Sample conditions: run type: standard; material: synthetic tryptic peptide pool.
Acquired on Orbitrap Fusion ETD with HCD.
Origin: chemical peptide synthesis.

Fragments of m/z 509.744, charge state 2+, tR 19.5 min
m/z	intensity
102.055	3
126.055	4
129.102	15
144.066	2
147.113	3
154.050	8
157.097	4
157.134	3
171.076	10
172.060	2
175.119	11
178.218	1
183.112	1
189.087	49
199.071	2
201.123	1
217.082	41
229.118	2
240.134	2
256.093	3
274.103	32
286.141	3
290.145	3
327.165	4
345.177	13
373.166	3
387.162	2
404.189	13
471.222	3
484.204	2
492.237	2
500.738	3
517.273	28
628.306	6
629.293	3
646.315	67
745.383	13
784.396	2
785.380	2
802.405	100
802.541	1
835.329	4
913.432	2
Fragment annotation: {"y7": 802.405, "y5": 646.315, "a2": 189.087, "b2": 217.082, "b3": 274.103, "y4": 517.273, "GV-28 internal": 129.102, "y3": 404.189, "y6": 745.383, "y1": 175.119, "y5-18": 628.306, "GV internal": 157.097, "E immonium": 102.055, "y5-17": 629.293, "y2": 290.145, "b3-18": 256.093, "prec-18(2+)": 500.738, "EGV internal": 286.141, "y7-17": 785.380, "y3-17": 387.162, "y8-18": 913.432, "VE internal": 229.118, "b5-18": 484.204, "y7-18": 784.396, "b2-18": 199.071, "VE-28 internal": 201.123}
Likeliest peptide: SEGVELNDR
Probability: 0.99
Modifications: none | Chemical formula: C40H67N13O18 | Calculated mass: 1017.4727 Da | Explained intensity: 86% | Backbone bonds with an ion: 7 of 8 | Residues the ladder does not order: S1-E2